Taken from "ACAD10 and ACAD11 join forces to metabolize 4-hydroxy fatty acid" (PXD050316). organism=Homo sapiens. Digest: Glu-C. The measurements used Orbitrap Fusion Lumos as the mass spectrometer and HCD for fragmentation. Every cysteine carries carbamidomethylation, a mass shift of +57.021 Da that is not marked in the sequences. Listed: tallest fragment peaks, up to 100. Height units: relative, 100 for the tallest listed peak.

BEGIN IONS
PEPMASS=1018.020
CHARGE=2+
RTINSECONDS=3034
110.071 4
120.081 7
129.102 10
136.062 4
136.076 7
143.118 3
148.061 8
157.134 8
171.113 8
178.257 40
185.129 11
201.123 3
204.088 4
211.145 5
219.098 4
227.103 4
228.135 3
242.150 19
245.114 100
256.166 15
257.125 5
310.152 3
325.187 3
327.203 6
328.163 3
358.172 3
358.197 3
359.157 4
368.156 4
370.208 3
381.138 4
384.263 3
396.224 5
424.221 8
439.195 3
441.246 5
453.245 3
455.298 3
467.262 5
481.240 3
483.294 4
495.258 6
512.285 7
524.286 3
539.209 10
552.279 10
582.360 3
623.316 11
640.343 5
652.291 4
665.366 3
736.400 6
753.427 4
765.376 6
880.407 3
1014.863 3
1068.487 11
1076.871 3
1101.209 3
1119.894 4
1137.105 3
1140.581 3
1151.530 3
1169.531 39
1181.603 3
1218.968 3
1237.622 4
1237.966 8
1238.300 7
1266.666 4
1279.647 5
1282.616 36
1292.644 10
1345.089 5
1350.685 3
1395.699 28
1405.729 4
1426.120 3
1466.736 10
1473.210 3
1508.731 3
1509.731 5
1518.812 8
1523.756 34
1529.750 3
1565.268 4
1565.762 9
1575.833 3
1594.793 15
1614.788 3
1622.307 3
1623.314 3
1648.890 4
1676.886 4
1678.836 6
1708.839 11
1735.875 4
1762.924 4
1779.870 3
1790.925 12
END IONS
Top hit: ALAANAGALITSTDILGTNPE with a sodium ion in place of a proton (+21.982 Da) (unlocalised)
ID confidence: 90%
From protein: E3 ubiquitin-protein ligase ZFP91 (ZFP91, Q96JP5) | Species: Homo sapiens | Precursor neutral mass: 2034.025 Da
Matched peaks: 245.11: y2, 1169.53: y11, 1282.62: y12, 1523.76: y15, 1395.70: y13, 242.15: GAL internal, 1594.79: y16, 256.17: b3, 1790.93: b19, 185.13: b2, 1708.84: y17, 623.32: b8-NH3, 1068.49: y10, 1466.74: y14, 552.28: b7-NH3, 1292.64: b14, 424.22: b5-NH3, 157.13: a2, 1518.81: b16, 148.06: y1, 171.11: LG internal, 512.29: b6, 495.26: b6-NH3, 327.20: b4, 736.40: b9-NH3, 257.13: AAN internal, 441.25: b5, 640.34: b8, 359.16: y3, 1762.92: a19, 1405.73: b15, 753.43: b9, 227.10: y2-H2O, 1676.89: b18, 1648.89: a18, 143.12: LG-CO internal, 370.21: LAAN internal, 1151.53: y11-H2O, 1575.83: b17, 328.16: AANA internal, 880.41: y8, 1779.87: y18